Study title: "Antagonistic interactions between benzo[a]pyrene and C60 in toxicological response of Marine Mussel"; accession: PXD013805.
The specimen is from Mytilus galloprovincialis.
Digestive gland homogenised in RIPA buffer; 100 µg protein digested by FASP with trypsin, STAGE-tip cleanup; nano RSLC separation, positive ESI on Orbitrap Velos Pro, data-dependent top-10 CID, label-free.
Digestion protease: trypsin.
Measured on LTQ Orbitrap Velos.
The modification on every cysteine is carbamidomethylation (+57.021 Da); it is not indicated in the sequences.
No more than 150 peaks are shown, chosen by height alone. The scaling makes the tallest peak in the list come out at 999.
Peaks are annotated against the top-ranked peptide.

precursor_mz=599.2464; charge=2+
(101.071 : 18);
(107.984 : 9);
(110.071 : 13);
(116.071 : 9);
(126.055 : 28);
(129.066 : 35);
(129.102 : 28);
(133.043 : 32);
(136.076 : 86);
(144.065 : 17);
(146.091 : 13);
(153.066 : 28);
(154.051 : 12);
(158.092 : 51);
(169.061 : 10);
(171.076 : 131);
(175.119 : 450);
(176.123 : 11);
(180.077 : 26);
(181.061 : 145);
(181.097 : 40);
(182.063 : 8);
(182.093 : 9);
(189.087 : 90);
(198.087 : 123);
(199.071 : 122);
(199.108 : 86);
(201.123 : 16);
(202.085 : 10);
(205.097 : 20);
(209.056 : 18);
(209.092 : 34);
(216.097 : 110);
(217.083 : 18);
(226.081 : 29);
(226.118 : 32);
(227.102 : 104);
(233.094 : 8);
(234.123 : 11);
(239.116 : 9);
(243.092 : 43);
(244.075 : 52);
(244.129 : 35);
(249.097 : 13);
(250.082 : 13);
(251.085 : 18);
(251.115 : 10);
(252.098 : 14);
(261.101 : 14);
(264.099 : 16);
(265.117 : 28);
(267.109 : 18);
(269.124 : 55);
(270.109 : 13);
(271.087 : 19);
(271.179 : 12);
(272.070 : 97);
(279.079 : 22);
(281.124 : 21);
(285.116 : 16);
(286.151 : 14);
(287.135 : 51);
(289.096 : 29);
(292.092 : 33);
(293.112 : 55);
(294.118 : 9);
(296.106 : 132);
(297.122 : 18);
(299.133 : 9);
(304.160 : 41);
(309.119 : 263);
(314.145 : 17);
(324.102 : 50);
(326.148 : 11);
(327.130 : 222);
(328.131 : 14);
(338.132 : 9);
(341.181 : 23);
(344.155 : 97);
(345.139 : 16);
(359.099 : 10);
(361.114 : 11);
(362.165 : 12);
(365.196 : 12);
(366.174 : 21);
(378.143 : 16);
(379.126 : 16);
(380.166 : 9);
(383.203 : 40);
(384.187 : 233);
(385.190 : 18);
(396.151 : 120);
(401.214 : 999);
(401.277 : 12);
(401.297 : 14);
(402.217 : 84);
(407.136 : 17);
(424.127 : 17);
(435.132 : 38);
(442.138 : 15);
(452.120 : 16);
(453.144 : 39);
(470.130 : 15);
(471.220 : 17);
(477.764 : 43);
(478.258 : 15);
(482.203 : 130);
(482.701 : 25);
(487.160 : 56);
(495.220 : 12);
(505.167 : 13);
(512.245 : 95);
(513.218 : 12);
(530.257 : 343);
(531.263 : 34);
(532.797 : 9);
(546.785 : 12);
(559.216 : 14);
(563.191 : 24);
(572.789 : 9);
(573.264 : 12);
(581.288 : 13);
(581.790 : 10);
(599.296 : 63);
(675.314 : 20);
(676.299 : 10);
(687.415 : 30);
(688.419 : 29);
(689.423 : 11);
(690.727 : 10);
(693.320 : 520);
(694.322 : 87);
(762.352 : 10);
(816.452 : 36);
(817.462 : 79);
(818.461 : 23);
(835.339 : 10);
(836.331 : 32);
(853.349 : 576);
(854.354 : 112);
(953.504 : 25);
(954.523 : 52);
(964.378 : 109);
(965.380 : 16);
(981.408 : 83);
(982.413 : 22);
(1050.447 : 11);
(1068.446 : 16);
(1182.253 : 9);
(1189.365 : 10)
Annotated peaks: 101.071 immonium Q, 133.043 immonium C(cam), 136.076 immonium Y, 158.092 y1-NH3, 175.119 y1, 176.123 y1 isotope, 189.087 a2, 198.087 int SQ-H2O, 199.071 b2-H2O, 199.108 int EP-CO, 209.092 int EP-H2O, 216.097 int SQ, 217.083 b2, 227.102 int EP, 261.101 int QC-CO, 265.117 int YE-CO, 286.151 y2-H2O, 287.135 y2-NH3, 289.096 int QC, 293.112 int YE, 294.118 int YE isotope, 296.106 int CY-CO, 304.160 y2, 324.102 int CY, 327.130 b3-H2O, 328.131 b3-H2O isotope, 345.139 b3, 383.203 y3-H2O, 384.187 y3-NH3, 385.190 y3-NH3 isotope, 401.214 y3, 402.217 y3 isotope, 435.132 int CYE-H2O, 453.144 int CYE, 482.203 y7-H2O++, 482.701 y7-H2O++ isotope, 487.160 b4-H2O, 505.167 b4, 512.245 y4-H2O, 530.257 y4, 531.263 y4 isotope, 675.314 y5-H2O, 676.299 y5-NH3, 693.320 y5, 694.322 y5 isotope, 835.339 y6-H2O, 836.331 y6-NH3, 853.349 y6, 854.354 y6 isotope, 964.378 y7-NH3, 965.380 y7-NH3 isotope, 981.408 y7, 982.413 y7 isotope, 1068.446 y8
Candidates, best first:
* ESQCYEPER (0.99)
Mods: only the fixed ones; Elemental formula: C48H72N14O20S; Calculated mass: 1196.4768 Da; Mass error: +1.2 ppm; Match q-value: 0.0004; Source protein: Clathrin heavy chain (MGAL_10B026917, A0A8B6GYC9); Location: 756-764; Neutral mass: 1196.478 Da; Order not shown by the fragments: none